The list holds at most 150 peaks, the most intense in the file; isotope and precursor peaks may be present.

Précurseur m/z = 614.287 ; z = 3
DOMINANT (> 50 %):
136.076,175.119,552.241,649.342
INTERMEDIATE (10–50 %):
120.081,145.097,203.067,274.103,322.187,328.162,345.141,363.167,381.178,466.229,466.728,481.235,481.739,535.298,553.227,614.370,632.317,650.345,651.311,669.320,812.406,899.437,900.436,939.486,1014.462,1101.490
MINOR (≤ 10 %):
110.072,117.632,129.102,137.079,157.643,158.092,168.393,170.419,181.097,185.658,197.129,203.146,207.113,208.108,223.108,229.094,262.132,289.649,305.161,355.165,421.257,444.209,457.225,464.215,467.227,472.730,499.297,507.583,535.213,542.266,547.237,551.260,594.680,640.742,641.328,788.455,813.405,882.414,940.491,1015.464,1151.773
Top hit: QPATGDVASDSYNNVFR
Match probability: 99%
Modified residues: none
Formula: C78H117N23O29
Protein's organism: Homo sapiens
Measured neutral mass: 1839.839 Da
Residues the ladder does not order: Q1-V7
Peak annotations: 120.081: imm(F), 136.076: imm(Y), 137.079: imm(Y) M+1, 158.092: y1-NH3, 175.119: y1, 203.067: int. SD, 208.108: b2-H2O, 229.094: int. NN, 274.103: int. TGD, 305.161: y2-NH3, 322.187: y2, 328.162: int. NNV, 345.141: int. ATGD, 381.178: b4-NH3, 421.257: y3, 535.298: y4, 552.241: b6-H2O, 553.227: b6-NH3, 632.317: y5-NH3, 641.328: a7, 649.342: y5, 650.345: y5 M+1, 651.311: b7-H2O, 669.320: b7, 812.406: y6, 813.405: y6 M+1, 882.414: y7-NH3, 899.437: y7, 900.436: y7 M+1, 1014.462: y8, 1015.464: y8 M+1, 1101.490: y9

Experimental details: Sample species: Homo sapiens. The sample: method: PRM, Q Exactive, gel band 75-150 kDa; material: recombinant human full-length alpha-Klotho protein (control). Precursors were fragmented using HCD.